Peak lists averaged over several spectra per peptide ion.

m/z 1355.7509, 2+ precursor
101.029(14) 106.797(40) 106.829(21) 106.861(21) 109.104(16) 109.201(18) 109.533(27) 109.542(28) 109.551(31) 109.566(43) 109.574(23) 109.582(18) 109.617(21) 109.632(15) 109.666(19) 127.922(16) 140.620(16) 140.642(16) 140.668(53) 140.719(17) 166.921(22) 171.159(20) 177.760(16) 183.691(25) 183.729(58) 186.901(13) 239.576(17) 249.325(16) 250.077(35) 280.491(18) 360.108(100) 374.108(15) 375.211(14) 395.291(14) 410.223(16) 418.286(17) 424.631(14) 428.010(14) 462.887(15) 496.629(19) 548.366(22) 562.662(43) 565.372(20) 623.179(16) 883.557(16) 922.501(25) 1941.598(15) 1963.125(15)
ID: (+304.21)-IFVEELGAPESSLLNC(+57.02)VPK(+304.21)
Confidence: about even
What each peak is:
101.029(14) [?] 106.797(40) [?] 106.829(21) [?] 106.861(21) [?] 109.104(16) [?] 109.201(18) [?] 109.533(27) [?] 109.542(28) [?] 109.551(31) [?] 109.566(43) [?] 109.574(23) [?] 109.582(18) [?] 109.617(21) [?] 109.632(15) [?] 109.666(19) [?] 127.922(16) [?] 140.620(16) [?] 140.642(16) [?] 140.668(53) [?] 140.719(17) [?] 166.921(22) [?] 171.159(20) [?] 177.760(16) [?] 183.691(25) [?] 183.729(58) [?] 186.901(13) [?] 239.576(17) [?] 249.325(16) [?] 250.077(35) [?] 280.491(18) [?] 360.108(100) [?] 374.108(15) [?] 375.211(14) [?] 395.291(14) [?] 410.223(16) [?] 418.286(17) [b1] 424.631(14) [?] 428.010(14) [?] 462.887(15) [?] 496.629(19) [?] 548.366(22) [y2] 562.662(43) [?] 565.372(20) [b2] 623.179(16) [?] 883.557(16) [?] 922.501(25) [b5] 1941.598(15) [?] 1963.125(15) [?]

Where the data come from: Taxonomy: Arabidopsis thaliana. Fragmentation used: HCD.